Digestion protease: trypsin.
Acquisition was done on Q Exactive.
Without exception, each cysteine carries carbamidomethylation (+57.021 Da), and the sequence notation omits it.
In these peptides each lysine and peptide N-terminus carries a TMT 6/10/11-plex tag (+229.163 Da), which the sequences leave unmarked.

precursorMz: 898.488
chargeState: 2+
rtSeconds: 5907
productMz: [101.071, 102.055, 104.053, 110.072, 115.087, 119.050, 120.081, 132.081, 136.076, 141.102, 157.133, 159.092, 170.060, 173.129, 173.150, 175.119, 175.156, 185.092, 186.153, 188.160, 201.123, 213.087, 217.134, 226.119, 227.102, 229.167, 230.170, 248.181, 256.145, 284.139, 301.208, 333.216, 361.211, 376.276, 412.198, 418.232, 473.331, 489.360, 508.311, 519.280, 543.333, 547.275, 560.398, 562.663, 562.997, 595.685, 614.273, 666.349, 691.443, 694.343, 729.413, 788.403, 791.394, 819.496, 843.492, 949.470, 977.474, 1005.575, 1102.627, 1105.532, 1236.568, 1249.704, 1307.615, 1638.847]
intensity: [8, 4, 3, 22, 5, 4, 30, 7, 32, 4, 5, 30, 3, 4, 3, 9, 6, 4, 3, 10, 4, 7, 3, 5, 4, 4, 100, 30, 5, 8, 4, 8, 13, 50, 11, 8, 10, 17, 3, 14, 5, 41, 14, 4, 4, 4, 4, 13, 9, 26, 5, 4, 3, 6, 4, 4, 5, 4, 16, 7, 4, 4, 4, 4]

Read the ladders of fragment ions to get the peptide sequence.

The precursor is at m/z 898.488, its charge is 2+, and its neutral mass is 1794.961 Da.

From a start of water plus a proton (19.018), the y ions read from the C-terminal end:
y1 376.276: +357.258 = K(+229.16)
y2 489.360: +113.084 = L/I
y3 560.398: +71.038 = A
y4 691.443: +131.045 = M
y5 819.496: +128.053 = Q
y6 1005.575: +186.079 = W
y7 1102.627: +97.052 = P
y8 1249.704: +147.077 = F
What remains between the final y ion and the whole peptide (MH+)? 546.26 = perhaps M + W, after taking off the terminal +229.16 (order unknown)

Reading the b ions from the N-terminus, with a proton (1.007) as the start:
b1 361.211: +360.204 = M with the terminal +229.16
b2 418.232: +57.021 = G
b3 547.275: +129.043 = E
b4 694.343: +147.068 = F
b5 791.394: +97.051 = P
b6 977.474: +186.080 = W
b7 1105.532: +128.058 = Q
b8 1236.568: +131.036 = M
b9 1307.615: +71.047 = A
End of the b ladder to MH+ - H2O: 470.34 = perhaps K(+229.16) + L/I (order unknown)

It matches MGEFPWQMAIK, which is 1794.957 Da by calculation. Note that the steps do not separate L from I.

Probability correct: 99%
Peak annotations: {"whole tag": 230.170, "y1": 376.276, "b3": 547.275, "immonium W": 159.092, "immonium F": 120.081, "b4": 694.343, "y2": 489.360, "y7": 1102.627, "a3": 519.280, "y3": 560.398, "b1": 361.211, "a4": 666.349, "int PWQ": 412.198, "y4": 691.443, "int PW": 284.139, "a1": 333.216, "b2": 418.232, "immonium Q": 101.071, "b7": 1105.532, "y5": 819.496, "b6": 977.474, "int PW-CO": 256.145, "b9": 1307.615, "b8": 1236.568, "y8": 1249.704, "immonium E": 102.055, "y6": 1005.575, "int PWQMA": 614.273, "b5": 791.394, "immonium M": 104.053}